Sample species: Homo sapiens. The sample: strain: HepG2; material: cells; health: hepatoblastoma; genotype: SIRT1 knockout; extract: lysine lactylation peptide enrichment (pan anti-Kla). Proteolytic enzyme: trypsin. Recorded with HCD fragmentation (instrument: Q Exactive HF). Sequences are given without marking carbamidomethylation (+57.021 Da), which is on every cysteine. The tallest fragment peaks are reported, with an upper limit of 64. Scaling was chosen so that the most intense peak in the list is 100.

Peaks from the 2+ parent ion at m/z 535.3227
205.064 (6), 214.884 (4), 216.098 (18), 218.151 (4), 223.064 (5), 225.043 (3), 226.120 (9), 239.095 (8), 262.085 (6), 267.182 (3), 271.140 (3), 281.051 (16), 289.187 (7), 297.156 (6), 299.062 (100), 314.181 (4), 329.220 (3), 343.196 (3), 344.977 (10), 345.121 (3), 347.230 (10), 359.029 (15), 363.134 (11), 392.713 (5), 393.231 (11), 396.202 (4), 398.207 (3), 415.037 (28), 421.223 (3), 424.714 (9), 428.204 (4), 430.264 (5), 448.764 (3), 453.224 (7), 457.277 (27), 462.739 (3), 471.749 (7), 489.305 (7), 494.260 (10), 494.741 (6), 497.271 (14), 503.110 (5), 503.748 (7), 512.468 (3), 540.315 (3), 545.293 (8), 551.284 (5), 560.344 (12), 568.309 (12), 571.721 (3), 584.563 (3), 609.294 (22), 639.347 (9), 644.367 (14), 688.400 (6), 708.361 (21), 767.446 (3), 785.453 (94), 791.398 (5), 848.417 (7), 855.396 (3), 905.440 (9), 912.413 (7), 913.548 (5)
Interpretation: GVKPQAK(+72.02)AAK
Reliability: 0.75
Measured neutral mass: 1068.631 Da
Explained peaks: 218.151 = y2 | 289.187 = y3 | 489.305 = y4 | 560.344 = y5 | 688.400 = y6 | 785.453 = y7 | 393.231 = y7++ | 913.548 = y8 | 457.277 = y8++ | 448.764 = y8-NH3++ | 267.182 = b3-H2O | 297.156 = int(PQA) | 343.196 = int(AK(+72.02)A) | 497.271 = int(PQAK(+72.02)) | 568.309 = int(PQAK(+72.02)A) | 639.347 = int(PQAK(+72.02)AA)